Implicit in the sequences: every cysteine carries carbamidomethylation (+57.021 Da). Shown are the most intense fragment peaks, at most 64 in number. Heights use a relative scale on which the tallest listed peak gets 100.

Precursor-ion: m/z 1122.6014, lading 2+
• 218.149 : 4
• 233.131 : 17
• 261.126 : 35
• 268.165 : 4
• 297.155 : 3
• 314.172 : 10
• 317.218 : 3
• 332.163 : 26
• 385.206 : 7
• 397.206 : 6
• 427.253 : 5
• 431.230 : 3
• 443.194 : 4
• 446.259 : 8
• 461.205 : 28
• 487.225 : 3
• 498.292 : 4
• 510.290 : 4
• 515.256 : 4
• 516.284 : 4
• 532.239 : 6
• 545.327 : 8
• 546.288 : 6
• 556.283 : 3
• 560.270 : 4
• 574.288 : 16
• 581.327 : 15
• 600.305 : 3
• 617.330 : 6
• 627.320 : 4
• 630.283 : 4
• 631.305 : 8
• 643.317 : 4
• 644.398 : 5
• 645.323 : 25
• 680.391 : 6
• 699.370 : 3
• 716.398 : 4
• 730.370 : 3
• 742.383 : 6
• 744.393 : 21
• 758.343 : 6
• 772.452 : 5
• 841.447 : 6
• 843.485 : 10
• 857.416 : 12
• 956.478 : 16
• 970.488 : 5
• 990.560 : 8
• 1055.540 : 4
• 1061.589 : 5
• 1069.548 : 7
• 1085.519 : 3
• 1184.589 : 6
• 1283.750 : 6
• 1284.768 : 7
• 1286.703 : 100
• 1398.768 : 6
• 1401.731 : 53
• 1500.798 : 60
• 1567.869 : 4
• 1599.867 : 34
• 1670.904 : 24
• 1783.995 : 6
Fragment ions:
| m/z | ion |
|---|---|
| 218.149 | y2 +AK |
| 317.218 | y3 +V |
| 446.259 | y4 +E |
| 545.327 | y5 +V |
| 644.398 | y6 +V |
| 772.452 | y7 +Q |
| 843.485 | y8 +A |
| 990.560 | y9 +F |
| 1061.589 | y10 +A |
| 1286.703 | y12 +PQ |
| 1500.798 | y14 +VD |
| 1599.867 | y15 +V |
| 1670.904 | y16 +A |
| 1783.995 | y17 +L |
| 261.126 | b2 +M(+15.99)L |
| 332.163 | b3 +A |
| 461.205 | b4 +E |
| 574.288 | b5 +L |
| 645.323 | b6 +A |
| 744.393 | b7 +V |
| 1055.540 | b10 +VDP |
| 268.165 | b3-64 |
| 397.206 | b4-64 |
| 443.194 | b4-18 |
| 510.290 | b5-64 |
| 556.283 | b5-18 |
| 581.327 | b6-64 |
| 627.320 | b6-18 |
| 680.391 | b7-64 |
| 233.131 | a2 |
| 617.330 | a6 |
| 716.398 | a7 |
| 297.155 | internal-PQA |
| 314.172 | internal-LAE |
| 385.206 | internal-AELA |
| 427.253 | internal-LAEL |
| 515.256 | internal-PQAFA |
| 643.317 | internal-PQAFAQ |
Best hit: M(+15.99)LAELAVVDPQAFAQVVEVAK
ID confidence: 0.99
Other candidates: -
Modified residues: oxidation on M1
Formula: C101H166N24O31S
Monoisotopic mass: 2243.1872 Da
Precursor mass error: +0.5 ppm
Measured neutral mass: 2243.188 Da
Residues the ladder does not order: M1-L2, V8-D9, A20-K21

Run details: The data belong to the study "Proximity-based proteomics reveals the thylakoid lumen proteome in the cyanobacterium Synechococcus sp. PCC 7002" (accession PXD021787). Species in the dataset: Synechococcus sp. and Picosynechococcus sp. PCC 7002. Sample details: strain: PCC 7002; material: cells; medium: A+ medium, 37 °C, continuous light; treatment: biotin-phenol 2.5 mM 30 min then H2O2 10 mM 1 min (APEX2 labelling); extract: streptavidin enrichment of biotinylated proteins, on-bead trypsin digest. The digestion used trypsin. MS/MS acquired on Q Exactive HF-X. Multiply charged fragments may be listed at their singly charged m/z, since the data were charge-deconvoluted.